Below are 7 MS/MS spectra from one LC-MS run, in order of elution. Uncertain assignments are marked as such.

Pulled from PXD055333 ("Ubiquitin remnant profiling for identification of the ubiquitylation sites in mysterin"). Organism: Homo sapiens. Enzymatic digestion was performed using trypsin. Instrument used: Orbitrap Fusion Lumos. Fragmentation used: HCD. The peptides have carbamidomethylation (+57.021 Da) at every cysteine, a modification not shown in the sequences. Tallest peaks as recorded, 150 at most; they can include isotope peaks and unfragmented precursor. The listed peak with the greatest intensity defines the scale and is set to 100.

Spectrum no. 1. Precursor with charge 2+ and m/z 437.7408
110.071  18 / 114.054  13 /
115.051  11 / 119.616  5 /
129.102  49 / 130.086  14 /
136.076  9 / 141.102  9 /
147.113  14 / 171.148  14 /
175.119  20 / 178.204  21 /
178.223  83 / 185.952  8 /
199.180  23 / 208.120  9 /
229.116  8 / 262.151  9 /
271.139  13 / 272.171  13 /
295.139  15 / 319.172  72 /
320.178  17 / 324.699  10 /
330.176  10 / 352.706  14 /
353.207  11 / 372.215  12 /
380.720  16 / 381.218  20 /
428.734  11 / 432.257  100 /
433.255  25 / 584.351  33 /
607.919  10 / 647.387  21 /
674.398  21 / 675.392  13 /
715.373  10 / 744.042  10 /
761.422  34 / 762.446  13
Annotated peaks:
y1	175.119
y2	262.151
y3	319.172
y4	432.257
y5	674.398
y6	761.422
y6^2+	381.218
b1	114.054
y4-17^2+	208.120
y6-18^2+	372.215
parent-18^2+	428.734
y3 iso1	320.178
ID: [Acetyl]-ASK[GG]IGSR, 0.99
Elemental formula: C35H63N13O13

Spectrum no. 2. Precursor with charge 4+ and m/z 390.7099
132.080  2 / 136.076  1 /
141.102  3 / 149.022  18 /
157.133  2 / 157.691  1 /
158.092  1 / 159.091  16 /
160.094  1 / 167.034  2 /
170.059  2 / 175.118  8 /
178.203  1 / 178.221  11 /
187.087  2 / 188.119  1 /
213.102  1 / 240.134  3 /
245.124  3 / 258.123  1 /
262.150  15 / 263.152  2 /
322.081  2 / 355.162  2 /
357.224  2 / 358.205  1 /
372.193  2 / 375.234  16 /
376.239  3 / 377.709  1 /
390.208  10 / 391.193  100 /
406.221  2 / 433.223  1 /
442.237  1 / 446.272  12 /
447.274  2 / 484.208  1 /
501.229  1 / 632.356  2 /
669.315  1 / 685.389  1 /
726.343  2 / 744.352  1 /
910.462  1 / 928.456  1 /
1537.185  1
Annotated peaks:
y1	175.118
y2	262.150
y3	375.234
y3^2+	188.119
y4	446.272
y5	632.356
b3^2+	187.087
b5	744.352
b7	928.456
b8^3+	372.193
y1-17	158.092
y2-17	245.124
y3-18	357.224
y3-17	358.205
y6-18	685.389
b2-18	240.134
b3-18	355.162
b4-18	484.208
b5-18	726.343
b7-18	910.462
internal-AW	258.123
immonium W	159.091
immonium W iso1	160.094
y2 iso1	263.152
y3 iso1	376.239
y4 iso1	447.274
ID: EKDEK[GG]IAWALSR, 0.98
Elemental formula: C68H110N20O22

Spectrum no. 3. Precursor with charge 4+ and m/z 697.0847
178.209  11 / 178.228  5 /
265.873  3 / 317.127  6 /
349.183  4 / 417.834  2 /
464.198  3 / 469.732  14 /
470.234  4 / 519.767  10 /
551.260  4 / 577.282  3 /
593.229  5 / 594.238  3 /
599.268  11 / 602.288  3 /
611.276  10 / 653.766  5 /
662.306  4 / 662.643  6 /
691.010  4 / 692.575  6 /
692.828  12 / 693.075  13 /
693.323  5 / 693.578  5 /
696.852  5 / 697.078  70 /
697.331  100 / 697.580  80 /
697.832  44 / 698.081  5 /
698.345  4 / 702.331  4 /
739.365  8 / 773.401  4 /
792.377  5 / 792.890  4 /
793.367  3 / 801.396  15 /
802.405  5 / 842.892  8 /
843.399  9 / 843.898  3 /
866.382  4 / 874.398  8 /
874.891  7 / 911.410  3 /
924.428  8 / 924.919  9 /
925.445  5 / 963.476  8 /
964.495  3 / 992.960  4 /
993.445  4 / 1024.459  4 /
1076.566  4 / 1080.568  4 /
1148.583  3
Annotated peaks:
y3	349.183
y5	611.276
y6	739.365
y8^2+	519.767
y9^2+	577.282
y13^2+	792.377
y14^2+	842.892
y15^2+	924.428
y16^2+	992.960
y16^3+	662.306
b6	702.331
b7	801.396
b8^2+	469.732
b9^2+	551.260
b15^2+	874.398
y7-18	963.476
y7-17	964.495
a7	773.401
parent-18^4+	692.575
parent-17^4+	692.828
parent^4+	697.078
b8^2+ iso1	470.234
y16^3+ iso1	662.643
parent-17^4+ iso1	693.075
parent-17^4+ iso2	693.323
parent-17^4+ iso3	693.578
parent^4+ iso1	697.331
parent^4+ iso2	697.580
parent^4+ iso3	697.832
b7 iso1	802.405
y14^2+ iso1	843.399
y14^2+ iso2	843.898
ID: RGQTCVVHYTGMLEDGK[GG]KFDSSR, 0.85; or RGQTCVVHYTGMLEDGKK[GG]FDSSR, 0.05
Positional isomers that this scan does not fully resolve.
Elemental formula: C116H185N37O39S2

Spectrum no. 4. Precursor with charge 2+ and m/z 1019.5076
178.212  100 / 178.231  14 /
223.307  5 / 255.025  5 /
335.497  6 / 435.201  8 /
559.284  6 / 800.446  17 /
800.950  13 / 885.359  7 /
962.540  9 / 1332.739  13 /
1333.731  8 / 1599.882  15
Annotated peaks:
y3	435.201
y8	962.540
y10	1332.739
y13	1599.882
y13^2+	800.446
y13^2+ iso1	800.950
y10 iso1	1333.731
ID: DCYPAVQK[GG]TTLVIMER, 0.90
Elemental formula: C87H144N24O28S2

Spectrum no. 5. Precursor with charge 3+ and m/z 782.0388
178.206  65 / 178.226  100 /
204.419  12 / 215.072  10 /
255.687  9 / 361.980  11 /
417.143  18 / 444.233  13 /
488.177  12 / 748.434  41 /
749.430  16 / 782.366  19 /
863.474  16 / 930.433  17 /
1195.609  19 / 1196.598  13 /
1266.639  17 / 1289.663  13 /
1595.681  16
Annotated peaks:
y6	748.434
y7	863.474
y11	1195.609
y12	1266.639
b4	417.143
b5	488.177
ID: [Acetyl]-MEGGAYGAGK[GG]AGGAFDPYTLVR, 0.90
Elemental formula: C103H154N28O33S

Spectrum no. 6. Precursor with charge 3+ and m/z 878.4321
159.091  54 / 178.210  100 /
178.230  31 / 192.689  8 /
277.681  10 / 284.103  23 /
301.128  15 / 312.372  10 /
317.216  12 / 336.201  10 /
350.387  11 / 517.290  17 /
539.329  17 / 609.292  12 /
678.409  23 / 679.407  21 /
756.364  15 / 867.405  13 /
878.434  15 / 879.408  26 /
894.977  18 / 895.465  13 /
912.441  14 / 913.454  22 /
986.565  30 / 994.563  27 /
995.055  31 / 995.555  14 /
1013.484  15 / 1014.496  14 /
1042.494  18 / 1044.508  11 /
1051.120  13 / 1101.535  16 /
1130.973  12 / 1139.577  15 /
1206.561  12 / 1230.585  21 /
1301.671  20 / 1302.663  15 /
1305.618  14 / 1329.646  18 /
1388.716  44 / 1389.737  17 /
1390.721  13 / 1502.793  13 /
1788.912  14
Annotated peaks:
y3	317.216
y5	517.290
y8	986.565
y10	1301.671
y11	1388.716
y15	1788.912
y15^2+	894.977
b2	301.128
b2-17	284.103
parent^3+	878.434
immonium W	159.091
y10 iso1	1302.663
ID: WNTDNTLGTEISWENK[GG]LAEGLK, 0.85
Elemental formula: C115H177N31O40

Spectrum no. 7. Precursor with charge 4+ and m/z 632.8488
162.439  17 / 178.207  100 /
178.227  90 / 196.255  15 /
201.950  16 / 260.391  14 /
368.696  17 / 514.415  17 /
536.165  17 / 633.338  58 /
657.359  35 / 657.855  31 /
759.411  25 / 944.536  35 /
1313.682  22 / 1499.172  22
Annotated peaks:
y6	759.411
y11	1313.682
y11^2+	657.359
y11^2+ iso1	657.855
ID: MQLSK[GG]LVTSLPSWALLTNHFK, 0.60